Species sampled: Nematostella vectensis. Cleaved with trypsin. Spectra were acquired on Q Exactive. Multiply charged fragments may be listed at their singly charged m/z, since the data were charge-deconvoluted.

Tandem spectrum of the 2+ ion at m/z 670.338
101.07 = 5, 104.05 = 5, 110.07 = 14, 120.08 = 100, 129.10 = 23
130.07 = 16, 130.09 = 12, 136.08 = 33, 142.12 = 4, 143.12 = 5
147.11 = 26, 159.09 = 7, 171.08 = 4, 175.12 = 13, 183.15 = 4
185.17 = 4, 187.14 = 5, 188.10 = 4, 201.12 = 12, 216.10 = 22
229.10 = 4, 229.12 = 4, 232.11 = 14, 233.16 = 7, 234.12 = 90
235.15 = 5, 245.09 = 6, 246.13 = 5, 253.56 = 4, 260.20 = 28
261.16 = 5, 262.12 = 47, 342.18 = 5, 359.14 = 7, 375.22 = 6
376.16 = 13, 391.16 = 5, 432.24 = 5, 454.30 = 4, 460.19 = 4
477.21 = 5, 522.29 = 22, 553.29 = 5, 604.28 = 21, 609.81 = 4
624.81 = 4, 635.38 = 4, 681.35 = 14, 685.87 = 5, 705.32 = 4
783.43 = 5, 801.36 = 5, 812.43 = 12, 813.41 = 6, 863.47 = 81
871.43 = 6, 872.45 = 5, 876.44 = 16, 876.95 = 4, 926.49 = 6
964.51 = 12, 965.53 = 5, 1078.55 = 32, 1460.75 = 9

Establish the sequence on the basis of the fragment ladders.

Given a precursor m/z of 670.338 and a charge of 2+, the neutral mass equals 1338.661 Da.

Stepping through the y ions from the C-terminus, beginning from water plus a proton (19.018):
y1 147.11: +128.09 = K
y2 260.20: +113.09 = L/I
y3 375.22: +115.02 = D
y4 522.29: +147.07 = F
y5 635.38: +113.09 = L/I
y7 863.47: +228.09 = a gap (could be M + P, or N + N, in either order)
y8 964.51: +101.04 = T
y9 1078.55: +114.04 = N
Step from the final y ion to the whole peptide (MH+): 261.12 = a gap (could be F + N, in either order)

b ions in order from the N-terminus, measured from a proton (1.007):
b2 262.12: +261.11 = a gap (could be F + N, in either order)
b3 376.16: +114.04 = N
b4 477.21: +101.05 = T

From these steps alone: (261.11 Da)NT(228.09 Da)LFDLK. Read L as L or I.

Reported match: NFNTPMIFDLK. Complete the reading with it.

261.11: NF, 261.111 by calculation
228.09: PM, 228.093 by calculation
Its calculated mass is 1338.664 Da, and the precursor gives 1338.661.

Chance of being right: 99%
Fragment ions:
120.08	Imm-F
234.12	a2+
863.47	y7+
262.12	b2+
1078.55	y9+
260.20	y2+
147.11	y1+
129.10	y1-H2O+
522.29	y4+
216.10	internal NT
604.28	internal PMIFD
376.16	b3+
964.51	y8+
201.12	internal DL-CO
130.09	y1-NH3+
233.16	internal IF-CO
359.14	b3-NH3+
245.09	b2-NH3+
375.22	y3+
432.24	y7++
342.18	internal PMI
261.16	internal IF
477.21	b4+
801.36	b7-NH3+
104.05	Imm-M
635.38	y5+
229.10	internal PM
188.10	internal NT-CO
229.12	internal DL